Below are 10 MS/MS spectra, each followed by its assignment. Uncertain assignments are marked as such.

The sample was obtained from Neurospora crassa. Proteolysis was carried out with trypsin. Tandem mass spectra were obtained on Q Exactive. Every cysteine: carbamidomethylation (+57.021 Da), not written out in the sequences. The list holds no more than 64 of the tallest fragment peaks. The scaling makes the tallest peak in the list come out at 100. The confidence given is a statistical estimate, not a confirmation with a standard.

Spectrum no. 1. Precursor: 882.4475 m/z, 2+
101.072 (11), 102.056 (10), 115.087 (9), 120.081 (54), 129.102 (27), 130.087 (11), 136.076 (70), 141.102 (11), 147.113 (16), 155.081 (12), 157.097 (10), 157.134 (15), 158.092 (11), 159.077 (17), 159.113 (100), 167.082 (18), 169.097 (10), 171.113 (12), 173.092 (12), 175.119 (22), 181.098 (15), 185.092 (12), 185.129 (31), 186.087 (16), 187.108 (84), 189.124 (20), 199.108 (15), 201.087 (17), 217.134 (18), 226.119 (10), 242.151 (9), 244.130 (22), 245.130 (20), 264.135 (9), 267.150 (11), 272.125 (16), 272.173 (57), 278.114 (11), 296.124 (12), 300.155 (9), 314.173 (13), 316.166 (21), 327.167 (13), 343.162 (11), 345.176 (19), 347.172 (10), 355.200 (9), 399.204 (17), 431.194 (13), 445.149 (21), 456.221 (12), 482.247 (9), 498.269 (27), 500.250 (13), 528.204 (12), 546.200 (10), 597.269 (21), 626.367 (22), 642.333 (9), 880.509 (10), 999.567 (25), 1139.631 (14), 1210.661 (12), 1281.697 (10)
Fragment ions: 175.119 = y(1) +R; 272.173 = y(2) +P; 498.269 = y(4) +PE; 626.367 = y(5) +K; 999.567 = y(8) +PYI; 185.129 = b(2) +LA; 314.173 = b(3) +E; 158.092 = y(1)-NH3; 1139.631 = y(10)-H3PO4; 1210.661 = y(11)-H3PO4; 1281.697 = y(12)-H3PO4; 157.134 = a(2); 272.125 = internal AEA; 343.162 = internal AEAA; 355.200 = internal KPE; 102.056 = E immonium; 136.076 = Y immonium
Interpretation: LAEAAAAS[+79.9663]PYIKPEPR
Confidence: 90%
Elemental formula: C76H123N20O26P; Protein's organism: Neurospora crassa; Observed mass: 1762.880 Da

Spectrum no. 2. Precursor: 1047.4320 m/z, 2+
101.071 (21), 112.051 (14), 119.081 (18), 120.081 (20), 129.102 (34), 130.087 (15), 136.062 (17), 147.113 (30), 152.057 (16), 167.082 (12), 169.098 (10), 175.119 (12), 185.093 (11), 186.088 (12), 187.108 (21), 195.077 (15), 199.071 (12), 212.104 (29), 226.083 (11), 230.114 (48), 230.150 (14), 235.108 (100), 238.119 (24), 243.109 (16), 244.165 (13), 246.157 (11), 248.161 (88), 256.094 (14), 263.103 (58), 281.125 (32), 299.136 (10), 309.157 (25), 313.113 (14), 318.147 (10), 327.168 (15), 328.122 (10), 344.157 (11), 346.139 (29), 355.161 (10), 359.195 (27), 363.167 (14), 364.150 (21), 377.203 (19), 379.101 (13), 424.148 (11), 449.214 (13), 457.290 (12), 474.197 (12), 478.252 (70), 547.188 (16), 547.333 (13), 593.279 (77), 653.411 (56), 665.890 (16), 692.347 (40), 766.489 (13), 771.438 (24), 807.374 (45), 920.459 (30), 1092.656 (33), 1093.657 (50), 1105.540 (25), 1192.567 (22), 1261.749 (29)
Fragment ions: 147.113 = y(1) +K; 248.161 = y(2) +T; 377.203 = y(3) +E; 478.252 = y(4) +T; 593.279 = y(5) +D; 692.347 = y(6) +V; 807.374 = y(7) +D; 920.459 = y(8) +L; 1105.540 = y(10) +GQ; 1192.567 = y(11) +S; 263.103 = b(2) +DF; 364.150 = b(3) +T; 129.102 = y(1)-H2O; 130.087 = y(1)-NH3; 230.150 = y(2)-H2O; 359.195 = y(3)-H2O; 346.139 = b(3)-H2O; 474.197 = b(4)-H2O; 235.108 = a(2); 186.088 = internal GQ; 212.104 = internal TQ-H2O; 230.114 = internal TQ; 243.109 = internal QN; 344.157 = internal TQN; 101.071 = Q immonium; 120.081 = F immonium
Interpretation: DFTQNS[+79.9663]ESGQLDVDTETK
Confidence: 95%
Elemental formula: C82H129N22O40P; Protein's organism: Neurospora crassa; Observed mass: 2092.849 Da

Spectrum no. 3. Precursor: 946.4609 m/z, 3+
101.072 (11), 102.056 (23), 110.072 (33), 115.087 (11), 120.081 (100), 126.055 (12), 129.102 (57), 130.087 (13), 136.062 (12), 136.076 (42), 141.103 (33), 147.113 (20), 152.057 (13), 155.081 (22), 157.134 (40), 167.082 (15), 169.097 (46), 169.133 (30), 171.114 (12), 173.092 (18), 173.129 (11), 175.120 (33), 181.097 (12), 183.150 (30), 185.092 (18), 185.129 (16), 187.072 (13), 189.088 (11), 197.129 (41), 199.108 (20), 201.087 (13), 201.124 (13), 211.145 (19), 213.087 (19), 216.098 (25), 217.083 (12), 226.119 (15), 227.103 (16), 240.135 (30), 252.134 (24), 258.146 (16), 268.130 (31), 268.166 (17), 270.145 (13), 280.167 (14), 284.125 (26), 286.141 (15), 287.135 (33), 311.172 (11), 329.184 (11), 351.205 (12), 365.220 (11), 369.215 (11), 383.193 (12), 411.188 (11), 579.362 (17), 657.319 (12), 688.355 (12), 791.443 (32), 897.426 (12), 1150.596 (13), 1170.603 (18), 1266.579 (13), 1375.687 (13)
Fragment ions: 147.113 = y(1) +K; 579.362 = y(4) +IYR; 791.443 = y(6) +PD; 1375.687 = y(12); 185.129 = b(2) +AI; 329.184 = b(4) +SG; 129.102 = y(1)-H2O; 130.087 = y(1)-NH3; 1170.603 = y(22)-H3PO4 2+; 311.172 = b(4)-H2O; 157.134 = a(2); 216.098 = internal SGA; 226.119 = internal GAP; 240.135 = internal ISG-H2O; 252.134 = internal PGP; 258.146 = internal ISG; 268.166 = internal GPL; 270.145 = internal TAP; 284.125 = internal PEG; 365.220 = internal PGPL; 102.056 = E immonium; 120.081 = F immonium; 136.076 = Y immonium
Interpretation: AISGAPGPLSPSFLS[+79.9663]PEGETAPDIYRK
Confidence: 70%
Competing matches: AISGAPGPLS[+79.9663]PSFLSPEGETAPDIYRK (10%); AISGAPGPLSPS[+79.9663]FLSPEGETAPDIYRK (5%)
The peaks do not settle the modification site.
Protein's organism: Neurospora crassa; Observed mass: 2836.361 Da

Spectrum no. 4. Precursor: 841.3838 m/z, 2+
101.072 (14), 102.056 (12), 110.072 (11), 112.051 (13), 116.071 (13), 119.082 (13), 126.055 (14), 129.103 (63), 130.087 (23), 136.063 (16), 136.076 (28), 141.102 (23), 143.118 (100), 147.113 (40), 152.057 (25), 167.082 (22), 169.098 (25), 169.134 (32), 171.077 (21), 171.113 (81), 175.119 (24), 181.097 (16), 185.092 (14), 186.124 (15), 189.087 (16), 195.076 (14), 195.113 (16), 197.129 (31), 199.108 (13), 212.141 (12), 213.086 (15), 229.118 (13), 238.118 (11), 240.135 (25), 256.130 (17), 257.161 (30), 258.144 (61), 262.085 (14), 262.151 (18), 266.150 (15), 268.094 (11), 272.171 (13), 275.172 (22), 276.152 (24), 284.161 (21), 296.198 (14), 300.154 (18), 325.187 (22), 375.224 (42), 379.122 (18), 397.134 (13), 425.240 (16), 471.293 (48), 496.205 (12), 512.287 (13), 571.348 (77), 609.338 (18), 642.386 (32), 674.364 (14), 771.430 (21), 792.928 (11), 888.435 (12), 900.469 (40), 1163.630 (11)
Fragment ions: 147.113 = y(1) +K; 276.152 = y(2) +E; 375.224 = y(3) +V; 571.348 = y(5) +PV; 642.386 = y(6) +A; 771.430 = y(7) +E; 900.469 = y(8) +E; 171.113 = b(2) +AV; 300.154 = b(3) +E; 129.103 = y(1)-H2O; 130.087 = y(1)-NH3; 258.144 = y(2)-H2O; 143.118 = a(2); 296.198 = internal PVV; 425.240 = internal PVVE; 102.056 = E immonium
Interpretation: AVETS[+79.9663]DVEEAPVVEK
Confidence: 60%
Competing matches: AVET[+79.9663]SDVEEAPVVEK (40%)
The peaks do not settle the modification site.
Protein's organism: Neurospora crassa; Observed mass: 1680.753 Da

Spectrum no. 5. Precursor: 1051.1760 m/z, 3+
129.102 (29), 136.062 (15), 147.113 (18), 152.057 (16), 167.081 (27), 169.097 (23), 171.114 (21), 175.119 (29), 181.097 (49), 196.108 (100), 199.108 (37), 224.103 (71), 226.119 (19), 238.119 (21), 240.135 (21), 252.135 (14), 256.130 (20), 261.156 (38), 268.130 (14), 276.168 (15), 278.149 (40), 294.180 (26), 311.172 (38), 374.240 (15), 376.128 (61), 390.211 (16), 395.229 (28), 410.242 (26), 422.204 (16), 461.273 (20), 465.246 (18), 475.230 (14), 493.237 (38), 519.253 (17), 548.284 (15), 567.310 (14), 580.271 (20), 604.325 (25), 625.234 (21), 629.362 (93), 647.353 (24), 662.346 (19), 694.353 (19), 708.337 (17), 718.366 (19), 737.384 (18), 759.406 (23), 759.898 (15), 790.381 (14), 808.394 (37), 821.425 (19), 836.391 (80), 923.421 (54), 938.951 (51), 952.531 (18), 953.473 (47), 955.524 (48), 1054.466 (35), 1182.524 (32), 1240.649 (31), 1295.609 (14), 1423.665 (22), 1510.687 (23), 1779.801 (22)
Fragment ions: 147.113 = y(1) +K; 261.156 = y(2) +N; 374.240 = y(3) +L; 461.273 = y(4) +S; 629.362 = y(6) +PA; 955.524 = y(9) +PTQ; 1240.649 = y(12) +PST; 808.394 = y(15) 2+ +PPT[+79.9663]; 129.102 = y(1)-H2O; 662.346 = y(13)-H3PO4 2+; 759.406 = y(15)-H3PO4 2+; 268.130 = b(3)-H3PO4
Interpretation: ST[+79.9663]PTLTTAPAAAVTTAPPT[+79.9663]PSTPTQPASLNK picked at isotope +1
Confidence: 30%
Competing matches: STPTLT[+79.9663]TAPAAAVTTAPPT[+79.9663]PSTPTQPASLNK picked at isotope +1 (15%); STPTLTT[+79.9663]APAAAVTTAPPT[+79.9663]PSTPTQPASLNK picked at isotope +1 (15%); STPT[+79.9663]LTTAPAAAVTTAPPT[+79.9663]PSTPTQPASLNK picked at isotope +1 (10%); anything else (30%)
The peaks do not settle the modification site.
Observed mass: 3150.506 Da (M+1 peak)

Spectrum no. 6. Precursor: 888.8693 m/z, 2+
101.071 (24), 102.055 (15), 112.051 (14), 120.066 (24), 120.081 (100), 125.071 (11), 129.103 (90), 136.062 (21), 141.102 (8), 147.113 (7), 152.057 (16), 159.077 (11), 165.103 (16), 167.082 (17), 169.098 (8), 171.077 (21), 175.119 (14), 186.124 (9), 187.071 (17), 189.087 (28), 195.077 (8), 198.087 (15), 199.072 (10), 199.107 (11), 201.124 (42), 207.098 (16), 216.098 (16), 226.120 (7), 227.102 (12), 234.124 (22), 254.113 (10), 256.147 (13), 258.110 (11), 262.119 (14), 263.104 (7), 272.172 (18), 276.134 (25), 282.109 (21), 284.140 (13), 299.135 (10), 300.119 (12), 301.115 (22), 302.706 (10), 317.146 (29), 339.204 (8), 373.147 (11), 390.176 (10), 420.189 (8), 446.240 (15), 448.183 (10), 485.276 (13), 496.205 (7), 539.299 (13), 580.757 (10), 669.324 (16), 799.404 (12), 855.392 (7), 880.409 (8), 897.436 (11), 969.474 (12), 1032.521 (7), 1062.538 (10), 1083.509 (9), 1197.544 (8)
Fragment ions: 120.066 = y(1) +T; 207.098 = y(2) +S; 485.276 = b(4); 102.055 = y(1)-H2O; 189.087 = y(2)-H2O; 317.146 = y(3)-H2O; 339.204 = b(3)-H2O; 897.436 = b(8)-H3PO4; 1083.509 = b(10)-H3PO4; 1197.544 = b(11)-H3PO4; 201.124 = a(2); 301.115 = internal GEN; 390.176 = internal NFQ; 448.183 = internal GENF; 101.071 = Q immonium; 120.081 = F immonium
Interpretation: DIKQES[+79.9663]DVGENFQST
Confidence: 90%
Elemental formula: C70H110N19O33P; Protein's organism: Neurospora crassa; Observed mass: 1775.724 Da

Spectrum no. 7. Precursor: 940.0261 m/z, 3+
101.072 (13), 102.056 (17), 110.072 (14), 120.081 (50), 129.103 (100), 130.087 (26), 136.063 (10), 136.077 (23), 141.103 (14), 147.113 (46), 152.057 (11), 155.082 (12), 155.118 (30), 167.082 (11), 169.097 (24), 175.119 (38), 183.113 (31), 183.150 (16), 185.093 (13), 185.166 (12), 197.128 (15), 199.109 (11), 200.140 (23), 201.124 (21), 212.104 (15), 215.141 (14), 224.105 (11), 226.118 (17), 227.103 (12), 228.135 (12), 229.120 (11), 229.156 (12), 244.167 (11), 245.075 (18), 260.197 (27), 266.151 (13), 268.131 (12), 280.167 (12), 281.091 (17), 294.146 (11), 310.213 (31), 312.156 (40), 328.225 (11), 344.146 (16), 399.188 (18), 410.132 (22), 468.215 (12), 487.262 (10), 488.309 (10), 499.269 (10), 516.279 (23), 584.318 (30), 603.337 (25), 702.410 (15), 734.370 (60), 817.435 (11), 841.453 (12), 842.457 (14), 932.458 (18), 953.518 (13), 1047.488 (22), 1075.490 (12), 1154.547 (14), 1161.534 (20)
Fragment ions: 147.113 = y(1) +K; 260.197 = y(2) +I; 488.309 = y(4) +EV; 603.337 = y(5) +D; 702.410 = y(6) +V; 817.435 = y(7) +D; 932.458 = y(8) +D; 1047.488 = y(9) +D; 1161.534 = y(10) +N; 281.091 = b(2) +S[+79.9663]L; 410.132 = b(3) +E; 129.103 = y(1)-H2O; 130.087 = y(1)-NH3; 183.113 = b(2)-H3PO4; 312.156 = b(3)-H3PO4; 399.188 = b(4)-H3PO4; 344.146 = internal DDL; 101.072 = Q immonium; 102.056 = E immonium; 120.081 = F immonium
Interpretation: S[+79.9663]LESSFQS[+79.9663]DGDDDLNDDDVDEVIK picked at isotope +1
Confidence: 50%
Competing matches: S[+79.9663]LESS[+79.9663]FQSDGDDDLNDDDVDEVIK picked at isotope +1 (40%)
The peaks do not settle the modification site.
Protein's organism: Neurospora crassa; Observed mass: 2817.056 Da (M+1 peak)

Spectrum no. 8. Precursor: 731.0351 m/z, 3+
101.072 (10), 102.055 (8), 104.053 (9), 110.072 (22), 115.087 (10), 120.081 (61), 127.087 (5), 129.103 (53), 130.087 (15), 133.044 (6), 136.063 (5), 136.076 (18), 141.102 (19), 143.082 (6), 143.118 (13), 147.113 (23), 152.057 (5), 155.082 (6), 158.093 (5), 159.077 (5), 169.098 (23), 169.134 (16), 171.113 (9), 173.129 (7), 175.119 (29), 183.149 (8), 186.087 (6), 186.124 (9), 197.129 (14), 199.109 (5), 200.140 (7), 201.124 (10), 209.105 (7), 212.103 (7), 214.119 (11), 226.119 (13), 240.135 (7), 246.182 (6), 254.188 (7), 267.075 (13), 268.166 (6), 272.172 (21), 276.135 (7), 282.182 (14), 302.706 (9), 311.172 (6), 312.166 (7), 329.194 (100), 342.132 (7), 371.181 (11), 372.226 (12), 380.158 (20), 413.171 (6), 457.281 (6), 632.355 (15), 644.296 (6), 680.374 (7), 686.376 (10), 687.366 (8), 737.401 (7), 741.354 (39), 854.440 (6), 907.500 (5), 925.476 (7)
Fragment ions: 175.119 = y(1) +R; 329.194 = y(3) +PG; 644.296 = y(6) +AED; 741.354 = y(7) +P; 371.181 = y(7) 2+; 854.440 = y(8) +L; 925.476 = y(9) +A; 267.075 = b(2) +S[+79.9663]V; 380.158 = b(3) +L; 158.093 = y(1)-NH3; 312.166 = y(3)-NH3; 169.098 = b(2)-H3PO4; 282.182 = b(3)-H3PO4; 907.500 = b(12)-H3PO4; 127.087 = internal PG-CO; 143.118 = internal IG-CO; 155.082 = internal PG; 171.113 = internal IG; 186.087 = internal GGA; 214.119 = internal GVG; 342.132 = internal EDP; 413.171 = internal PAED; 102.055 = E immonium; 120.081 = F immonium
Interpretation: S[+79.9663]VLIGGAGVGGGFLALPAEDPGR picked at isotope +1
Confidence: 90%
Elemental formula: C94H153N26O32P; Protein's organism: Neurospora crassa; Observed mass: 2190.083 Da (M+1 peak)

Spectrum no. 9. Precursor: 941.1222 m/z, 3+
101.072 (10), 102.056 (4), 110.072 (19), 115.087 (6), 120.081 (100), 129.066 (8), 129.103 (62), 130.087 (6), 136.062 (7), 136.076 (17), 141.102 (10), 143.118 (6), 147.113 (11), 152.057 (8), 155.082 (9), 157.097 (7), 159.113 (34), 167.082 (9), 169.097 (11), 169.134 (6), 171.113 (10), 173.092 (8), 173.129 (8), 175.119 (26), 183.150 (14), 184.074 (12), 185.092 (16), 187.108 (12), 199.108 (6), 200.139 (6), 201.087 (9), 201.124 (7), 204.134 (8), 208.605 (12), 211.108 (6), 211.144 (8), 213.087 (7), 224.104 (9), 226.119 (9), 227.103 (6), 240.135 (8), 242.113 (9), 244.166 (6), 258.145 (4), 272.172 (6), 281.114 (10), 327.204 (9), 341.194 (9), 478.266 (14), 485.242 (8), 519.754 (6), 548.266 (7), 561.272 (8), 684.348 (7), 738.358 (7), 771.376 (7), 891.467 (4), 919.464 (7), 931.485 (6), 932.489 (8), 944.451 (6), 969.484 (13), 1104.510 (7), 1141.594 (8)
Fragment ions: 147.113 = y(1) +K; 204.134 = y(2) +G; 341.194 = y(3) +H; 684.348 = y(6) +SQQ; 771.376 = y(7) +S; 969.484 = y(9) +PT; 485.242 = y(9) 2+; 187.108 = b(2) +SV; 1141.594 = b(11); 129.103 = y(1)-H2O; 130.087 = y(1)-NH3; 519.754 = y(10)-H3PO4 2+; 169.097 = b(2)-H2O; 226.119 = b(3)-H2O; 159.113 = a(2); 224.104 = internal PSG-H2O; 240.135 = internal SGI-H2O; 242.113 = internal PSG; 258.145 = internal SGI; 101.072 = Q immonium; 102.056 = E immonium; 110.072 = H immonium; 120.081 = F immonium
Interpretation: SVGGPETRFPISPSGITS[+79.9663]PTSSQQHGK picked at isotope +2
Confidence: 80%
Competing matches: SVGGPETRFPIS[+79.9663]PSGITSPTSSQQHGK picked at isotope +2 (5%); anything else (15%)
The peaks do not settle the modification site.
Protein's organism: Neurospora crassa; Observed mass: 2820.345 Da (M+2 peak)

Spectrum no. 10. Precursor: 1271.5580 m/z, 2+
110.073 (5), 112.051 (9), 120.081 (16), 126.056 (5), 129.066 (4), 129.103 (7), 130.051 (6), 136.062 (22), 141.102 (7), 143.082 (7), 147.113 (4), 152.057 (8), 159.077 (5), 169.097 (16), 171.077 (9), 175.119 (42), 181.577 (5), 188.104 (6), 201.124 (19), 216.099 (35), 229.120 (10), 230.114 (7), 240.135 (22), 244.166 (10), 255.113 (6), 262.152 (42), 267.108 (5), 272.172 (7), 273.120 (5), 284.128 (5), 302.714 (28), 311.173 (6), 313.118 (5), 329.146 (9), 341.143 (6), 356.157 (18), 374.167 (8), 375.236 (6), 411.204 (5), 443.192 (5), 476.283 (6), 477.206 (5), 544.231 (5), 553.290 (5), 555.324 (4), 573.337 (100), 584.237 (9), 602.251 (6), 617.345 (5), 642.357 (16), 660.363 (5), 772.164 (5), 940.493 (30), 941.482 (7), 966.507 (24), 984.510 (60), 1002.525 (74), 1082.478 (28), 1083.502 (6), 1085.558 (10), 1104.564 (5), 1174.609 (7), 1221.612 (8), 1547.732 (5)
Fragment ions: 175.119 = y(1) +R; 262.152 = y(2) +S; 375.236 = y(3) +L; 476.283 = y(4) +T; 573.337 = y(5) +P; 1082.478 = y(10); 216.099 = b(2) +NT; 273.120 = b(3) +G; 374.167 = b(4) +T; 555.324 = y(5)-H2O; 642.357 = y(6)-H3PO4; 984.510 = y(10)-H3PO4; 1085.558 = y(11)-H3PO4; 255.113 = b(3)-H2O; 356.157 = b(4)-H2O; 443.192 = b(5)-H2O; 544.231 = b(6)-H2O; 602.251 = b(7)-NH3; 188.104 = a(2); 159.077 = internal TG; 201.124 = internal LS; 120.081 = F immonium
Interpretation: NTGTSTGSFGSGSFATPGSTS[+79.9663]PTLSR
Confidence: 45%
Competing matches: NTGTSTGSFGSGSFAT[+79.9663]PGSTSPTLSR (15%); NTGTSTGSFGSGSFATPGS[+79.9663]TSPTLSR (10%); NTGTSTGSFGSGS[+79.9663]FATPGSTSPTLSR (5%); anything else (25%)
The peaks do not settle the modification site.
Observed mass: 2541.101 Da